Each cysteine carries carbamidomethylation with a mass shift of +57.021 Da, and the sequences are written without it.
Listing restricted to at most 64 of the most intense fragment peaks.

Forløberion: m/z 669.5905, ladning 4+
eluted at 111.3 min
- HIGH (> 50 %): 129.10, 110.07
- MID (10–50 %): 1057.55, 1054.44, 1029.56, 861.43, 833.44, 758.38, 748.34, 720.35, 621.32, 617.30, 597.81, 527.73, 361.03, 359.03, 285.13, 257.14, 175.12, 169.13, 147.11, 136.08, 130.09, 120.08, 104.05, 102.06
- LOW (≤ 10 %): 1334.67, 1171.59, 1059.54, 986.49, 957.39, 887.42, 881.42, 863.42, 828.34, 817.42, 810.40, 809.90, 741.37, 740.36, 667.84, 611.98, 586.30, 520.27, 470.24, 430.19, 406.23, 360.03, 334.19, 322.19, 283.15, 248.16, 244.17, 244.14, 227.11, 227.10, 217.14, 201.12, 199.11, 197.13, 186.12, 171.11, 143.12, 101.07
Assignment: SRPEFMLPVHFYGKVEHTNTGTK [99%]
Modified residues: none
Molecular formula: C121H183N33O34S
Calculated monoisotopic mass: 2674.3326 Da
Mass error: +0.1 ppm
Explained intensity: 78%
Cleavages seen: 17 of 22
Taxon: Homo sapiens
Precursor neutral mass: 2674.333 Da
Residues whose order the peaks leave open: S1-R2, P3-E4, P8-V9, G13-K14, T20-G21
Peak labels: 110.07 -> imm H; 129.10 -> y1-18; 748.34 -> b6; 861.43 -> b7; 120.08 -> imm F; 1029.56 -> a9; 1057.55 -> b9; 617.30 -> b5; 833.44 -> a7; 136.08 -> imm Y; 285.13 -> HF internal; 130.09 -> y1-17; 147.11 -> y1; 720.35 -> a6; 621.32 -> y6; 104.05 -> imm M; 257.14 -> HF-28 internal; 758.38 -> y7; 102.06 -> imm E; 169.13 -> PV-28 internal; 597.81 -> b10(2+); 741.37 -> y13(2+); 809.90 -> y14(2+); 470.24 -> b4; 186.12 -> GK internal; 199.11 -> PE-28 internal; 887.42 -> y8; 986.49 -> y9; 227.11 -> b2-17; 1334.67 -> y12; 334.19 -> PVH internal; 667.84 -> y12(2+); 520.27 -> y5; 227.10 -> PE internal; 244.14 -> b2; 197.13 -> PV internal; 586.30 -> y11(2+); 740.36 -> y7-18; 406.23 -> y4; 248.16 -> y2

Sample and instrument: The specimen is from Homo sapiens. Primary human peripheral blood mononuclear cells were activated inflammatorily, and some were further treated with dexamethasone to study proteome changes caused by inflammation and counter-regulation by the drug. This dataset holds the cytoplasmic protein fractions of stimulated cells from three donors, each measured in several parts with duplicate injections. The sample: material: peripheral blood mononuclear cells; treatment: inflammatory stimulation; extract: cytoplasmic protein fraction; method: Q Exactive, shotgun LC-MS/MS. Digestion protease: trypsin. Peptide fragmentation: HCD.